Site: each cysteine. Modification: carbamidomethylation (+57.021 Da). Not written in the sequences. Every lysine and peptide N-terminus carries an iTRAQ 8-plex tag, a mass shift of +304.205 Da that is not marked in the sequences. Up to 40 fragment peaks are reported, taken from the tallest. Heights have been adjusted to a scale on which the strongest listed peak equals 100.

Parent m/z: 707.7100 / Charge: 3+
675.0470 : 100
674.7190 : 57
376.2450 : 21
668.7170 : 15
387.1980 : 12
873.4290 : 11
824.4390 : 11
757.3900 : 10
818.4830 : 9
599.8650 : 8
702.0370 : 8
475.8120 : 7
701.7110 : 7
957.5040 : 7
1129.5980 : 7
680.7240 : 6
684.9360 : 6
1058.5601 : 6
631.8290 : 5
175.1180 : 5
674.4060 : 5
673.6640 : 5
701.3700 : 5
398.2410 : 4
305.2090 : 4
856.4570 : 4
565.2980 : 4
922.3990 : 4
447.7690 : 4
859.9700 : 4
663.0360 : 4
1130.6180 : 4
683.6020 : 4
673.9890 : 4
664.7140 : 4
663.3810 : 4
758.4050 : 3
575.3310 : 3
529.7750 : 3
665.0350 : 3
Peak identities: y1 at 175.1180, whole tag at 305.2090, b1 at 376.2450, y10++ at 529.7750, y11++ at 565.2980, prec-H3PO4+++ at 675.0470, y7 at 757.3900, y17-H3PO4++ at 824.4390, y8 at 856.4570, y17++ at 873.4290, y9 at 957.5040, y10 at 1058.5601, y11 at 1129.5980
Best candidate: APPS(ph)VGVATTVSTHAVSR 90%
Modified residues: phosphorylation on S4; Molecular formula: C81[13C]7H150N26[15N]O31P; Bond coverage: 7 of 17; Taxon: Phaeodactylum tricornutum; Residues the ladder does not order: P2-V7, S12-S17

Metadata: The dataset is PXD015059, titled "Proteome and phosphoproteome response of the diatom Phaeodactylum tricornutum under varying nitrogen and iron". The sample originates from Phaeodactylum tricornutum. Sample details: material: cells. The protein sample was treated with trypsin for digestion. MS used: LTQ Orbitrap Velos.